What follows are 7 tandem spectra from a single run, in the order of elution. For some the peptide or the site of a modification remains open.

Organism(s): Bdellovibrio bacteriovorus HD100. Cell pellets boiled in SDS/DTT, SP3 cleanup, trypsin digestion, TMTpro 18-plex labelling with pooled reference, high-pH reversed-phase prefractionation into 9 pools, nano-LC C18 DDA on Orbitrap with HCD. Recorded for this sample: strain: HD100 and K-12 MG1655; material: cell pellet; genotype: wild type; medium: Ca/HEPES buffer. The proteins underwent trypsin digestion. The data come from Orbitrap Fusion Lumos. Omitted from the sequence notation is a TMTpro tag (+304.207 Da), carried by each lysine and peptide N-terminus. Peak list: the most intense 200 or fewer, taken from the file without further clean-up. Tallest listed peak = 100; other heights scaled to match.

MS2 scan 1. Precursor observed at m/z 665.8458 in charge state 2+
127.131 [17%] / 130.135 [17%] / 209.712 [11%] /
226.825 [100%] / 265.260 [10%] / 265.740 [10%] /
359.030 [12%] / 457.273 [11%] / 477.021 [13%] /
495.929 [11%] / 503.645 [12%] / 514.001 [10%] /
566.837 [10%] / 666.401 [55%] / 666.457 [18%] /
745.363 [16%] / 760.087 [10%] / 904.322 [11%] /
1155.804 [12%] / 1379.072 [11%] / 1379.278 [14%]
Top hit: unassigned

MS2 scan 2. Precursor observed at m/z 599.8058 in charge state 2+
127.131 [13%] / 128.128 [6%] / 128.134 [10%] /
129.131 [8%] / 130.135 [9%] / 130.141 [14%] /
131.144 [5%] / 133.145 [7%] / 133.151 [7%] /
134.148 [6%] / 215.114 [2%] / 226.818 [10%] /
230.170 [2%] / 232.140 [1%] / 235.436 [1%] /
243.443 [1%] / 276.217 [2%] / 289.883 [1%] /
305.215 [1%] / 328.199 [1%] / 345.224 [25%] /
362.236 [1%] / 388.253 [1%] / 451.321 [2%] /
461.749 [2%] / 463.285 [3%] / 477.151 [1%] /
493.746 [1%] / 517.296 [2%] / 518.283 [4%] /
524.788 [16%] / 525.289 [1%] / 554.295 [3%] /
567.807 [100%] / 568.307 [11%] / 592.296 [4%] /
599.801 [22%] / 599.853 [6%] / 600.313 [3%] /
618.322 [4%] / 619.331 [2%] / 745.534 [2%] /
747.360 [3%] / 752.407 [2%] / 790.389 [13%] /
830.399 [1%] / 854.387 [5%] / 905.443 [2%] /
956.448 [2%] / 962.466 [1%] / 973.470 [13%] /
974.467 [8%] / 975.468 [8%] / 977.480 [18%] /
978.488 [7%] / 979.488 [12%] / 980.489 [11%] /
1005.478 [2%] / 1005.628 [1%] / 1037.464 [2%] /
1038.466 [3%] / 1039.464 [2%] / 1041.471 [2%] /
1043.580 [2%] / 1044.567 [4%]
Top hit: M(ox)EASDLGR (high)
Calculated monoisotopic mass: 1197.5984 Da
Bonds covered: 4 of 7
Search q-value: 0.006
Species: Bdellovibrio bacteriovorus
Order not fixed by the main ion series: A3-D5, G7-R8
Marked peaks: reporter (127.131); reporter (128.128); reporter (128.134); reporter (129.131); reporter (130.135); reporter (130.141); reporter (131.144); reporter (133.145); reporter (133.151); reporter (134.148); y2-NH3 (215.114); y2 (232.140); tag ion (305.215); y3-NH3 (328.199); y3 (345.224); b2-CH4SO (517.296); precursor-CH4SO(2+) (567.807); precursor-CH4SO(2+) M+1 (568.307); precursor(2+) (599.801); y6 (618.322); y7 (747.360); b5-CH4SO (790.389); b5 (854.387)

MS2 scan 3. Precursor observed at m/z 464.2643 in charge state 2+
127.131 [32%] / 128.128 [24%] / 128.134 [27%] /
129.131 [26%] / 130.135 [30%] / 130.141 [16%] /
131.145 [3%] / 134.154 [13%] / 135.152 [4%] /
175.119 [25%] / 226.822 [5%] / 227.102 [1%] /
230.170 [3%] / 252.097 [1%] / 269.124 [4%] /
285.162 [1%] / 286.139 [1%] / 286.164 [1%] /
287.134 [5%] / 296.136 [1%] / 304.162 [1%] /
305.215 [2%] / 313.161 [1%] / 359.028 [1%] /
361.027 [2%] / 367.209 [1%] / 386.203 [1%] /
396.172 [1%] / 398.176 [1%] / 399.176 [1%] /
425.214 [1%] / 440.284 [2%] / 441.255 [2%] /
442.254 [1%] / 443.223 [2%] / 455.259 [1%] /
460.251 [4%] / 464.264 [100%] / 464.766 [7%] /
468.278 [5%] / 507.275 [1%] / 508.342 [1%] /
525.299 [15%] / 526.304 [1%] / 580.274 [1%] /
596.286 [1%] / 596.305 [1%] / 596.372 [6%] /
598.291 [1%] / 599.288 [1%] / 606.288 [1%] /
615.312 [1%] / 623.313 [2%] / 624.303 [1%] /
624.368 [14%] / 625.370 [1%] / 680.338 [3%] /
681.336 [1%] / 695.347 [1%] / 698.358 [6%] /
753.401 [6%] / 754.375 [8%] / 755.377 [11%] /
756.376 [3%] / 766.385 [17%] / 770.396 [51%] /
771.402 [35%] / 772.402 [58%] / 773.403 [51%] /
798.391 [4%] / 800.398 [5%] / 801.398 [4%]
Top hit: none found

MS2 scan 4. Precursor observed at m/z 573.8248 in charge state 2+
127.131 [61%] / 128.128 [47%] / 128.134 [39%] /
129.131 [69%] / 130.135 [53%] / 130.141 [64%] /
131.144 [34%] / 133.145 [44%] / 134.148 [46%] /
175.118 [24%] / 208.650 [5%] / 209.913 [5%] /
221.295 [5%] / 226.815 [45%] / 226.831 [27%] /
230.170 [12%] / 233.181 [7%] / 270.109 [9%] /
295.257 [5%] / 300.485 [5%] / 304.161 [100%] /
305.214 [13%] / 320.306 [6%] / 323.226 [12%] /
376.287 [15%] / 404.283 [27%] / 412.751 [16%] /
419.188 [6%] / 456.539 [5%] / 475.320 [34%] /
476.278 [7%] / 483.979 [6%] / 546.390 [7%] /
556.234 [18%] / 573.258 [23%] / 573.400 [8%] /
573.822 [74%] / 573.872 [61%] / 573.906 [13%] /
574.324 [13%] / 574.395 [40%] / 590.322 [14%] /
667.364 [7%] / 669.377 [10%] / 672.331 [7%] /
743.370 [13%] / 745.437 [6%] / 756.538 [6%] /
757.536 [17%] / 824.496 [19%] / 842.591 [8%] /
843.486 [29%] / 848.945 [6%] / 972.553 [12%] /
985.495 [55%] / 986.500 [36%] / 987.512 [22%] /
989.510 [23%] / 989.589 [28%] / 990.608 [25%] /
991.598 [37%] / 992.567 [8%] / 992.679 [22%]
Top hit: VAVPGDER (moderate)
Marked peaks: reporter (127.131); reporter (128.128); reporter (128.134); reporter (129.131); reporter (130.135); reporter (130.141); reporter (131.144); reporter (133.145); reporter (134.148); y1 (175.118); PGD internal (270.109); y2 (304.161); tag ion (305.214); a1 (376.287); b1 (404.283); y3 (419.188); b2 (475.320); a3 (546.390); y5-NH3 (556.234); precursor(2+) (573.822); precursor(2+) M+1 (574.324); y6 (672.331); y7 (743.370); b6 (843.486)

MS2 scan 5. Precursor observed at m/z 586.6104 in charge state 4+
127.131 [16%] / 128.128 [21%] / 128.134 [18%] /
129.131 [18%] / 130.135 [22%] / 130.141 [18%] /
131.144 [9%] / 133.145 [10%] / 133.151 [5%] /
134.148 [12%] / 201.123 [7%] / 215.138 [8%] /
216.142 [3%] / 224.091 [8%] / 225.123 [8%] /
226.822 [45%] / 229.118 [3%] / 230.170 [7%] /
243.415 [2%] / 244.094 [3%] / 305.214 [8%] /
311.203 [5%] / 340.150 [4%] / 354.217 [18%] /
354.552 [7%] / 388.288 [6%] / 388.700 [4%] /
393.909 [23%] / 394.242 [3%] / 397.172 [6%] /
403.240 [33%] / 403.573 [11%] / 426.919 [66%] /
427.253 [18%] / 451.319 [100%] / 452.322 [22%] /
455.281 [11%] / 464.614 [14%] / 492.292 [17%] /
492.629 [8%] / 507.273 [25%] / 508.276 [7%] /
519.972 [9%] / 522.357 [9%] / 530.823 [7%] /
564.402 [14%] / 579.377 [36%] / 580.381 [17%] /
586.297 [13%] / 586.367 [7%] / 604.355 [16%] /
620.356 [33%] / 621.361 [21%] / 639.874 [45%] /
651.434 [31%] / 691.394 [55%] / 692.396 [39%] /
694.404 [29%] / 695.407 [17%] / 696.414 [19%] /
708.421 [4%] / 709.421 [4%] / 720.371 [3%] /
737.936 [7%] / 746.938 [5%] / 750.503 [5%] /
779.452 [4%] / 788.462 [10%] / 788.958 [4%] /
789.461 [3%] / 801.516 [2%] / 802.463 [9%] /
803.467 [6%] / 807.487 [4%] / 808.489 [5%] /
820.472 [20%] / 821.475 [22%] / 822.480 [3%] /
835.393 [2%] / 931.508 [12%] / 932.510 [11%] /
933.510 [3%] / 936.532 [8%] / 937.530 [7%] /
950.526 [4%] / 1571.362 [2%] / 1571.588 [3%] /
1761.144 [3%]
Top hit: HGKEFAITTVSLK (very high)
Calculated monoisotopic mass: 2342.4144 Da
Bonds covered: 10 of 12
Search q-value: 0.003
Species: Bdellovibrio bacteriovorus
Order not fixed by the main ion series: H1-K3
Marked peaks: reporter (127.131); reporter (128.128); reporter (128.134); reporter (129.131); reporter (130.135); reporter (130.141); reporter (131.144); reporter (133.145); reporter (133.151); reporter (134.148); TV internal (201.123); IT internal (215.138); IT internal M+1 (216.142); tag ion (305.214); b3(3+) (311.203); b4(3+) (354.217); b4(3+) M+1 (354.552); b5(3+) (403.240); b5(3+) M+1 (403.573); b6(3+) (426.919); b6(3+) M+1 (427.253); y1 (451.319); y1 M+1 (452.322); b7(3+) (464.614); b4(2+) (530.823); y2 (564.402); b5(2+) (604.355); b6(2+) (639.874); y3 (651.434); b7(2+) (696.414); KEF internal (709.421); b8-H2O(2+) (737.936); b8(2+) (746.938); y4 (750.503); b9-H2O(2+) (788.462); b9-H2O(2+) M+1 (788.958); b9-H2O(2+) M+2 (789.461)

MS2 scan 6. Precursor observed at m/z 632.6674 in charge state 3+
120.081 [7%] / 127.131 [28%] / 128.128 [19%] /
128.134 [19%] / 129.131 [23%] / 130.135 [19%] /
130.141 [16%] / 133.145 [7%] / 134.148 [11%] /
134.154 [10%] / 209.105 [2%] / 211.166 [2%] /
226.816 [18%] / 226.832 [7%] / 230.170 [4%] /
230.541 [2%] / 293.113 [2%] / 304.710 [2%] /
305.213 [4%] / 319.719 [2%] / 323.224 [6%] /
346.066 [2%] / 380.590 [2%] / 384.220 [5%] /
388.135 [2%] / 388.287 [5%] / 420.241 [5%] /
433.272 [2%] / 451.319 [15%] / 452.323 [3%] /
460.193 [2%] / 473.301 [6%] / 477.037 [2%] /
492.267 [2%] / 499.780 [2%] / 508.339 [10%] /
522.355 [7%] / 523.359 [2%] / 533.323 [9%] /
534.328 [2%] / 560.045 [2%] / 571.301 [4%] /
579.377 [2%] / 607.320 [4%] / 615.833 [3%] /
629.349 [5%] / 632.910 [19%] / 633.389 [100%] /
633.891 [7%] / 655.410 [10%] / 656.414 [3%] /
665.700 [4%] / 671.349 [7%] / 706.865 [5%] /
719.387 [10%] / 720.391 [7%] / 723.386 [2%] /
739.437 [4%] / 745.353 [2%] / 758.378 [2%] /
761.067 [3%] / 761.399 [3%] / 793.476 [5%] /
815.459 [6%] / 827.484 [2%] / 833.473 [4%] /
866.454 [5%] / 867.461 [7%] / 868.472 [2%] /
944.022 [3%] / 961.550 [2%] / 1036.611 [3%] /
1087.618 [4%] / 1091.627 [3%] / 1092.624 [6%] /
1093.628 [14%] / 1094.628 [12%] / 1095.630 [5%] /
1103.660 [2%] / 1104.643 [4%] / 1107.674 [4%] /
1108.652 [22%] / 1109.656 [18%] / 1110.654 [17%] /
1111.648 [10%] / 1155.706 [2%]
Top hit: DLADFYEDTAK (very high)
Calculated monoisotopic mass: 1894.9810 Da
Bonds covered: 6 of 10
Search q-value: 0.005
Species: Bdellovibrio bacteriovorus
Order not fixed by the main ion series: A3-D4, Y6-T9
Marked peaks: imm(F) (120.081); reporter (127.131); reporter (128.128); reporter (128.134); reporter (129.131); reporter (130.135); reporter (130.141); reporter (133.145); reporter (134.148); reporter (134.154); tag ion (305.213); b1 (420.241); y1 (451.319); y1 M+1 (452.323); y2 (522.355); y2 M+1 (523.359); b2 (533.323); b2 M+1 (534.328); b4 (719.387); b4 M+1 (720.391); b5 (866.454)

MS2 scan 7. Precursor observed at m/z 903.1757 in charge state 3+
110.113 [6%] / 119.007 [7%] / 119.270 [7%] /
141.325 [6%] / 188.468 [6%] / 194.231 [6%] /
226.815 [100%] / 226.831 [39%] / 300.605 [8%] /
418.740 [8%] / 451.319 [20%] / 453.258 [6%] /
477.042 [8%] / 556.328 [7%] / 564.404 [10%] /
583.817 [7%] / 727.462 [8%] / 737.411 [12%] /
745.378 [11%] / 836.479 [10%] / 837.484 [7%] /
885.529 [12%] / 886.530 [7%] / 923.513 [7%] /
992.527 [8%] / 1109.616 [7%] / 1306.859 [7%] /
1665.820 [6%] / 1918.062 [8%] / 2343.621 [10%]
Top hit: VDAFVSSVGTGGTLAGVSAYLK (high)
Calculated monoisotopic mass: 2706.5089 Da
Bonds covered: 8 of 21
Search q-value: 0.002
Species: Bdellovibrio bacteriovorus
Order not fixed by the main ion series: V1-F4, S7-V8, G9-V17, S18-A19
Marked peaks: y1 (451.319); y2 (564.404); y3 (727.462); b4 (737.411); b5 (836.479); b5 M+1 (837.484); y5 (885.529); y5 M+1 (886.530); b6 (923.513); b7-H2O (992.527); b8 (1109.616)